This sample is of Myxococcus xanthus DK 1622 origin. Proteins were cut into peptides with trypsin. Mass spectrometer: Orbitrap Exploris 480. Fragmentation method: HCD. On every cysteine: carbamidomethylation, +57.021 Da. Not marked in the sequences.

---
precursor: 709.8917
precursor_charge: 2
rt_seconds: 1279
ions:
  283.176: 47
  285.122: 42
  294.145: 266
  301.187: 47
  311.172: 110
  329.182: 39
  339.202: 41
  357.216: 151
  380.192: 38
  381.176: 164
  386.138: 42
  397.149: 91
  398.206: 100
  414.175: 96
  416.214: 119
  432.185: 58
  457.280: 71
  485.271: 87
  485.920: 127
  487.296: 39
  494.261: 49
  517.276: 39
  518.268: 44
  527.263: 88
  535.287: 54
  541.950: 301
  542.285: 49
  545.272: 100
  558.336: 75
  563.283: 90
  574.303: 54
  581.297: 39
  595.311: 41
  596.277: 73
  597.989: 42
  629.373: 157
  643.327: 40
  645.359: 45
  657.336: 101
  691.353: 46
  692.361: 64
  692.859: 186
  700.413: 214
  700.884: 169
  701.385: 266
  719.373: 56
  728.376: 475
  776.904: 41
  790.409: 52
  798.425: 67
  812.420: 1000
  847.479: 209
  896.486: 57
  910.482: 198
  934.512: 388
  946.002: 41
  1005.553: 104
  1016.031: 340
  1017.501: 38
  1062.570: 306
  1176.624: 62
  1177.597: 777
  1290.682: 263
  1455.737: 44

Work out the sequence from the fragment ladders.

The precursor appears at m/z 709.8917 with charge 2+; its neutral mass is 1417.769 Da.

We read the y series from the C-terminus, starting from water plus a proton (19.018):
y(n) 487.296: +468.278 = a gap (residues unknown)
y(n) 558.336: +71.040 = A
y(n) 629.373: +71.037 = A
y(n) 700.413: +71.040 = A
y(n) 847.479: +147.066 = F
y(n) 934.512: +87.033 = S
y(n) 1005.553: +71.041 = A
y(n) 1062.570: +57.017 = G
y(n) 1177.597: +115.027 = D
y(n) 1290.682: +113.085 = L/I
Going from the last y ion to the whole peptide (MH+): 128.09 = K

Reading from the N-terminal end, the b series starts at a proton (1.007):
b(n) 357.216: +356.209 = a gap (residues unknown)
b(n) 485.271: +128.055 = perhaps Q, or A + G (order unknown)
b(n) 719.373: +234.102 = perhaps A + Y, or F + S, or H + P (order unknown)
b(n) 790.409: +71.036 = A

Result: KLDGASFAAA<468.278>, incomplete where a mass is shown. Leu and Ile weigh the same, so both are written L.

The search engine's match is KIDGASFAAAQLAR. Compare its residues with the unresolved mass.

468.278 = QLAR (calculated 468.281)
Total: 1417.768 Da calculated, 1417.769 Da from the precursor.

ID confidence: 99%
Fragment assignments: 1177.60 y12; 934.51 y9; 1062.57 y11; 701.39 precursor-17^2; 1290.68 y13; 700.41 y7; 847.48 y8; 700.88 precursor-18^2; 629.37 y6; 357.22 b3; 1005.55 y10; 485.27 b5; 558.34 y5; 457.28 a5; 719.37 b7; 790.41 b8; 339.20 b3-18; 487.30 y4